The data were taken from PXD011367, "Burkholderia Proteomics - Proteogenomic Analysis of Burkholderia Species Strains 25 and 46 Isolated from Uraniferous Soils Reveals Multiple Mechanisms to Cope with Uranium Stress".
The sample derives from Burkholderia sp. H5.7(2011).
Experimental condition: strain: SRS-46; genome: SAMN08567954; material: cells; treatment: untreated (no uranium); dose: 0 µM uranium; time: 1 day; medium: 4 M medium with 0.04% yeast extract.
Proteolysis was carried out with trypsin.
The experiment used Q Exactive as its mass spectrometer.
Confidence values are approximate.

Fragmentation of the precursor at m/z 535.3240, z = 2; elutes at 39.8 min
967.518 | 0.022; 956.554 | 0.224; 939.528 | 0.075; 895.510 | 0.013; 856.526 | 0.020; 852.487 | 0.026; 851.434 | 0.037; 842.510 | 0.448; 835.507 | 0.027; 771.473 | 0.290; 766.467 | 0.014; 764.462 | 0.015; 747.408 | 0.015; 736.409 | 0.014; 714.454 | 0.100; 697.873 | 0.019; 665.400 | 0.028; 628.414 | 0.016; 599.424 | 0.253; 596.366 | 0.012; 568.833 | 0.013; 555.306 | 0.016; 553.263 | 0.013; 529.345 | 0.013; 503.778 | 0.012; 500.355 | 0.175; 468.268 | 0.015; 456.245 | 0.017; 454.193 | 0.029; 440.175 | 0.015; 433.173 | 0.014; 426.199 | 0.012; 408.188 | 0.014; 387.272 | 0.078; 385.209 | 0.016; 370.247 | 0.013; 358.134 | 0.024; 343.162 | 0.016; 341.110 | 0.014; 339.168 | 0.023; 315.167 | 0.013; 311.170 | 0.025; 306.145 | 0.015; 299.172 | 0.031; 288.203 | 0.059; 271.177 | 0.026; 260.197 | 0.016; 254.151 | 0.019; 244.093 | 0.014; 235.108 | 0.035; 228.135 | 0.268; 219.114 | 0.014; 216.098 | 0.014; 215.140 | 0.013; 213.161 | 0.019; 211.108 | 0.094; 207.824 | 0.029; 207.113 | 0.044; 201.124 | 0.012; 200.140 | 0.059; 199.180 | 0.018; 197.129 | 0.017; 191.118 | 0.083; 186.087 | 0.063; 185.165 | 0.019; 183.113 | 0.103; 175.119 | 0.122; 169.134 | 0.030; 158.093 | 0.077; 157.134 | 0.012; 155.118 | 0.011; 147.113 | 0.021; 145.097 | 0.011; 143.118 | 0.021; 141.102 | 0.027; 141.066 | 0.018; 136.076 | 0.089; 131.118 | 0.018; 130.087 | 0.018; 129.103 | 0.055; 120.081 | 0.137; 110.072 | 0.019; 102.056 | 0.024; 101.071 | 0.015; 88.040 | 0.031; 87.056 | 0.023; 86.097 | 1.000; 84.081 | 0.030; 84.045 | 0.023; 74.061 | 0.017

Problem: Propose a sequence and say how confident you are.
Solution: INAGDVIVLR (99%)

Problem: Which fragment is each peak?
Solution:
| m/z | ion |
|---|---|
| 86.097 | L/I immonium |
| 87.056 | N immonium |
| 88.040 | D immonium |
| 158.093 | y(1)-NH3 |
| 175.119 | y(1) |
| 185.165 | int. VI-CO |
| 186.087 | int. NA |
| 200.140 | a(2) |
| 211.108 | b(2)-NH3 |
| 213.161 | int. VI |
| 228.135 | b(2) |
| 244.093 | int. AGD |
| 271.177 | a(3) |
| 288.203 | y(2) |
| 299.172 | b(3) |
| 339.168 | b(4)-NH3 |
| 343.162 | int. AGDV |
| 358.134 | int. NAGD |
| 370.247 | y(3)-NH3 |
| 385.209 | int. GDVI |
| 387.272 | y(3) |
| 454.193 | b(5)-NH3 |
| 500.355 | y(4) |
| 553.263 | b(6)-NH3 |
| 599.424 | y(5) |
| 714.454 | y(6) |
| 771.473 | y(7) |
| 842.510 | y(8) |
| 939.528 | y(9)-NH3 |
| 956.554 | y(9) |

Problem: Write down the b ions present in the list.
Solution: b2 and b3.

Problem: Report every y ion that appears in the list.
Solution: y1, y2, y3, y4, y5, y6, y7, y8 and y9.